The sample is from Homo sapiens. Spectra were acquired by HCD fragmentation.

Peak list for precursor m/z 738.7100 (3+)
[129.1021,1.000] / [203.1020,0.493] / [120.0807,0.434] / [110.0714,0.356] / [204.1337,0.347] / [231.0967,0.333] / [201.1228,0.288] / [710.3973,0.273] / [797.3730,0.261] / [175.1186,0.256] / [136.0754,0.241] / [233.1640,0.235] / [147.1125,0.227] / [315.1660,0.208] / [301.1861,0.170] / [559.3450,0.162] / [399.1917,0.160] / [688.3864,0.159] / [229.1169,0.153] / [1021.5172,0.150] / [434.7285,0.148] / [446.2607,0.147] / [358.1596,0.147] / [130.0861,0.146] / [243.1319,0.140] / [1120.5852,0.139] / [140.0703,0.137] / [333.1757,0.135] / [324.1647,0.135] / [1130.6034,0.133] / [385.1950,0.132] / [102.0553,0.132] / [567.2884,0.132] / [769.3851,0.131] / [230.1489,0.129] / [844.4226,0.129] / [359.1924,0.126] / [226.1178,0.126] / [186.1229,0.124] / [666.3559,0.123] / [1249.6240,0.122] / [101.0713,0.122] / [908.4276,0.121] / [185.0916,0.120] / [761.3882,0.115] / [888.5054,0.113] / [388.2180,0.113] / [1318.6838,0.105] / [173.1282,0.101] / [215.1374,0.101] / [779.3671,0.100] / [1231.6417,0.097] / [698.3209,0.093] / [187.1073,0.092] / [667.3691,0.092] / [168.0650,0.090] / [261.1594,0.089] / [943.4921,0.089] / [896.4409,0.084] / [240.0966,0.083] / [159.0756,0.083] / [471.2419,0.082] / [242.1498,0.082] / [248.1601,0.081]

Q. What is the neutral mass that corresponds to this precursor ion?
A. (m/z − 1.00728) × 3 = 2213.108 Da.

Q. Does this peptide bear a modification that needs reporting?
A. No modification to report.

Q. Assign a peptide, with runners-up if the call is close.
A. TEDKVSHVSTGGGASLELLEGK
Confidence: 0.99

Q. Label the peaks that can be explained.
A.
| m/z | ion |
|---|---|
| 102.06 | imm E |
| 110.07 | imm H |
| 129.10 | y1-H2O |
| 130.09 | y1-NH3 |
| 147.11 | y1 |
| 186.12 | y2-H2O |
| 187.11 | y2-NH3 |
| 203.10 | a2 |
| 204.13 | y2 |
| 231.10 | b2 |
| 315.17 | y3-H2O |
| 324.16 | int VSH |
| 333.18 | y3 |
| 399.19 | b7++ |
| 446.26 | y4 |
| 559.35 | y5 |
| 688.39 | y6 |
| 698.32 | b15-H2O++ |
| 769.39 | a7 |
| 779.37 | b7-H2O |
| 797.37 | b7 |
| 888.51 | y8 |
| 896.44 | b8 |
| 1130.60 | y12 |
| 1231.64 | y13 |
| 1318.68 | y14 |

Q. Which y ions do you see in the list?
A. y1, y2, y3, y4, y5, y6, y8, y12, y13 and y14.

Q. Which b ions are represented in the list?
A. b2, b7 and b8.